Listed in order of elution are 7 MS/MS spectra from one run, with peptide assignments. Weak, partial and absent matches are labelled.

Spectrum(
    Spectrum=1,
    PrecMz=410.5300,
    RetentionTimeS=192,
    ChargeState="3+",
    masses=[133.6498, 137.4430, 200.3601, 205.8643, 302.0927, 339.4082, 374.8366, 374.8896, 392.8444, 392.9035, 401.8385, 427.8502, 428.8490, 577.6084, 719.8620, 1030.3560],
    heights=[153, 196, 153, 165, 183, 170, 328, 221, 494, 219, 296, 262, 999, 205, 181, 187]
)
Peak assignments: -
Peptide matches: unknown

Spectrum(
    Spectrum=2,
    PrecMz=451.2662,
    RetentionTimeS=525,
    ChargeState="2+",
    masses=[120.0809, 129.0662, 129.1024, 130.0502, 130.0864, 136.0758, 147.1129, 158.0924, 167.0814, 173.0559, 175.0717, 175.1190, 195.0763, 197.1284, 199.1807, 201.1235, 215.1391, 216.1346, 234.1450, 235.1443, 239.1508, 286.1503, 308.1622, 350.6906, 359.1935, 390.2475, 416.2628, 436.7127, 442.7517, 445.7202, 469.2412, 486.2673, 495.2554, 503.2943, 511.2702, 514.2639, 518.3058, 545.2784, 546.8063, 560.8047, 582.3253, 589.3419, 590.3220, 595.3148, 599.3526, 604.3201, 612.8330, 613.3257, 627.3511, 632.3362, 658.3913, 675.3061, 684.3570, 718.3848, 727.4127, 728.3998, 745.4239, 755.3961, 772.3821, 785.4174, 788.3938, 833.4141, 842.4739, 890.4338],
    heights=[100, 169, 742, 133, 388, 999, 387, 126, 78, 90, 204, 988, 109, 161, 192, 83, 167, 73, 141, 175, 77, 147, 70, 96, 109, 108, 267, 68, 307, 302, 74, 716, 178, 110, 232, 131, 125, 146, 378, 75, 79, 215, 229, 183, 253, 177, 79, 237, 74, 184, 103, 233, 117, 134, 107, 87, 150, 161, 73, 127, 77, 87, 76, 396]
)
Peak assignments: 175.12 -> y1 +R | 416.26 -> y3 +LQ | 632.34 -> y5 +TD | 745.42 -> y6 +L | 486.27 -> b4 | 599.35 -> b5 +L | 727.41 -> b6 +Q | 158.09 -> y1-NH3 | 286.15 -> y2-NH3 | 514.26 -> y4-NH3 | 308.16 -> y5-NH3(2+) | 728.40 -> y6-NH3 | 469.24 -> b4-NH3 | 582.33 -> b5-NH3 | 442.75 -> prec-NH3(2+)
Peptide matches:
* RLTDLQR - strong
Calculated monoisotopic mass: 900.5141 Da
Matched intensity: 29%

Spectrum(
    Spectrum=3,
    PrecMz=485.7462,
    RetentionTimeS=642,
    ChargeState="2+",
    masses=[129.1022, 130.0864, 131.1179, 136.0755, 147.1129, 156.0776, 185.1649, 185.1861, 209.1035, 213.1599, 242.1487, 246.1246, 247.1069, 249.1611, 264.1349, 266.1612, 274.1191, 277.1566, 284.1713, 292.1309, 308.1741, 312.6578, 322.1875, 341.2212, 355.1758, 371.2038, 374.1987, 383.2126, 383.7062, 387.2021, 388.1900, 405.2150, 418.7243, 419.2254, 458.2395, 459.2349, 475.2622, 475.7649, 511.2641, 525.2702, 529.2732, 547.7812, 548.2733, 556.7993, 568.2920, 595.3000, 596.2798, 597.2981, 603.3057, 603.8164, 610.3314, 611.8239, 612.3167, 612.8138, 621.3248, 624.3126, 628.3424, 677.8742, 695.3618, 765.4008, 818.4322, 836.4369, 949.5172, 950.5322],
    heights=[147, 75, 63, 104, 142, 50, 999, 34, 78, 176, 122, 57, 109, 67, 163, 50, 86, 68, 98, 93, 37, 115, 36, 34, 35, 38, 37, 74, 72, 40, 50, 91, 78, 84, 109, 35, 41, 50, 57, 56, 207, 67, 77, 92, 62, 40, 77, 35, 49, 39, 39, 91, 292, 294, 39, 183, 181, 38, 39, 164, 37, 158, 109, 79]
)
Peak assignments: -
Peptide matches: unknown
Some peaks fit a peptide that may have been co-isolated: VIQYLAHVASSHK (3+, m/z 484.94): 147.11 -> y1 | 213.16 -> b2 | 284.17 -> y2 | 341.22 -> b3 | 371.20 -> y3 | 458.24 -> y4 | 529.27 -> y5 | 628.34 -> y6 | 765.40 -> y7 | 836.44 -> y8 | 949.52 -> y9

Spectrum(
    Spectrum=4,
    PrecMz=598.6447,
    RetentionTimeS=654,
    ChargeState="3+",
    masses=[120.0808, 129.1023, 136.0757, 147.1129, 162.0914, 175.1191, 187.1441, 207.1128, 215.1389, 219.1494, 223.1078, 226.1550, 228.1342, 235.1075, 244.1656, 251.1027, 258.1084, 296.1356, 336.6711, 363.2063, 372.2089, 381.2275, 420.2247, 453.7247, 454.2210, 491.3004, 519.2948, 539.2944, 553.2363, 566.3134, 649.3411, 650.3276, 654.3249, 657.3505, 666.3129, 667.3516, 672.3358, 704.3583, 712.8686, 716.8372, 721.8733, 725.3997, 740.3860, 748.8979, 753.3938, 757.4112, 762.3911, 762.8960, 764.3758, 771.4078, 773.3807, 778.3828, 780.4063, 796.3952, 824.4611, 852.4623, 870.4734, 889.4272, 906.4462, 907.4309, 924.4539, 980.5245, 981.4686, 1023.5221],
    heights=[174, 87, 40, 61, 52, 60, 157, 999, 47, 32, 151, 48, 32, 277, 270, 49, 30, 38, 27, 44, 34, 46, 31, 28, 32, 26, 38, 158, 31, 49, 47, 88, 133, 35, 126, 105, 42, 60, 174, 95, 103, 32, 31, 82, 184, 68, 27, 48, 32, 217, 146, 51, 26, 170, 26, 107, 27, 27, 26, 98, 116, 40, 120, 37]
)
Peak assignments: -
Peptide matches: no reliable match

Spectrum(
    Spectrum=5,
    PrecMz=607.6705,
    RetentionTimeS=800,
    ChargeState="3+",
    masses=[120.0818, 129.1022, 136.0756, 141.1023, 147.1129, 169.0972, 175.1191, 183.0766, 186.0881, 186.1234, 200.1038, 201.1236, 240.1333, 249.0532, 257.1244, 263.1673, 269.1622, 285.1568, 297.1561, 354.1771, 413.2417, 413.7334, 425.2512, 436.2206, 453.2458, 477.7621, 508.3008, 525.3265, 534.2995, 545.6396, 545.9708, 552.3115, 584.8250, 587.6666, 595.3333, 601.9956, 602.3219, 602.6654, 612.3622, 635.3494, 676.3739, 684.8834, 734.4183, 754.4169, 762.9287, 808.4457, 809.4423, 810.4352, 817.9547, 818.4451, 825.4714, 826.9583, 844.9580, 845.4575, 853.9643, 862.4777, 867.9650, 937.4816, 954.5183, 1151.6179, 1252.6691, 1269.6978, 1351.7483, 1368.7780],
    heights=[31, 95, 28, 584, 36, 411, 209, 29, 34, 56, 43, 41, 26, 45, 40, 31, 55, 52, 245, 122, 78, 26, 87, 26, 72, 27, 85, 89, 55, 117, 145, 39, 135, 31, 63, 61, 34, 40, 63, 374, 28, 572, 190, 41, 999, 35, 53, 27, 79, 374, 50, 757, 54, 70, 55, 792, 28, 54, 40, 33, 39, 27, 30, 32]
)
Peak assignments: -
Peptide matches: unidentified

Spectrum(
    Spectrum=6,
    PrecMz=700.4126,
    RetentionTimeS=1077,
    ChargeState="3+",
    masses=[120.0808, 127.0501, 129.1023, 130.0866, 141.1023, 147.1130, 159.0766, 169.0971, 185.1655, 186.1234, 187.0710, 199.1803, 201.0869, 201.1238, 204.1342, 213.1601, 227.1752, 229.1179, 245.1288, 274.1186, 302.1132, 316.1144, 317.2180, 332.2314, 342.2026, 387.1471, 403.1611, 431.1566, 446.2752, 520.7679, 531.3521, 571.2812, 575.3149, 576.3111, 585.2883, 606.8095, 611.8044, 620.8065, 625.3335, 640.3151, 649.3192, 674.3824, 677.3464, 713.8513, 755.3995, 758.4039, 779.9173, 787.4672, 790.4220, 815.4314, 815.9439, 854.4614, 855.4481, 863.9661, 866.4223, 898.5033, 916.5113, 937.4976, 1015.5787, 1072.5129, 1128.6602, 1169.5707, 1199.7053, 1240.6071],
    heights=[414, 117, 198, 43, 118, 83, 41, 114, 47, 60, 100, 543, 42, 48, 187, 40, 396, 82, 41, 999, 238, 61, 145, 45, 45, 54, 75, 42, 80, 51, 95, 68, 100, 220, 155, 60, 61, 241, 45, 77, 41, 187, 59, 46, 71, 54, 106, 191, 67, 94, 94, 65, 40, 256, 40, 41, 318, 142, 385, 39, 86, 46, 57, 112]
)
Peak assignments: -
Peptide matches: none found

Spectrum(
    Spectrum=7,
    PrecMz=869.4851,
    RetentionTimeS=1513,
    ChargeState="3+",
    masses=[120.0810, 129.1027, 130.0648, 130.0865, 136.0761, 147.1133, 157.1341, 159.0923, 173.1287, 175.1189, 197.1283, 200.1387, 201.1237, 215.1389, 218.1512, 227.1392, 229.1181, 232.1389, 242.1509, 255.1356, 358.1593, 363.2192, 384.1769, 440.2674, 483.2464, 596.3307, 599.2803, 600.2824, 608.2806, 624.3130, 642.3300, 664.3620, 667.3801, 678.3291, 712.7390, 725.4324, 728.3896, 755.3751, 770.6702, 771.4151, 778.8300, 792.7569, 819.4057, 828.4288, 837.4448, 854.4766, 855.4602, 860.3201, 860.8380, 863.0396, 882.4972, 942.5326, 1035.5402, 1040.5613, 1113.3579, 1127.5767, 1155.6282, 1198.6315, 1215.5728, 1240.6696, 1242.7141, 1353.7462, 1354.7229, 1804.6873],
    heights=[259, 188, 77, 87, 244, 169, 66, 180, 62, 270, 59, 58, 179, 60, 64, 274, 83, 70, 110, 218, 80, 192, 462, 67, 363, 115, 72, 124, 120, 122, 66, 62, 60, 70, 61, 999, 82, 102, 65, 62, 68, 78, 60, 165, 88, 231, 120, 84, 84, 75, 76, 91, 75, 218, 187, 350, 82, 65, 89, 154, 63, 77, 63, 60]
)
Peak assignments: -
Peptide matches: not identified

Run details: The sample: strain: H9c2. Cleaved with trypsin. How were the ions fragmented? By HCD.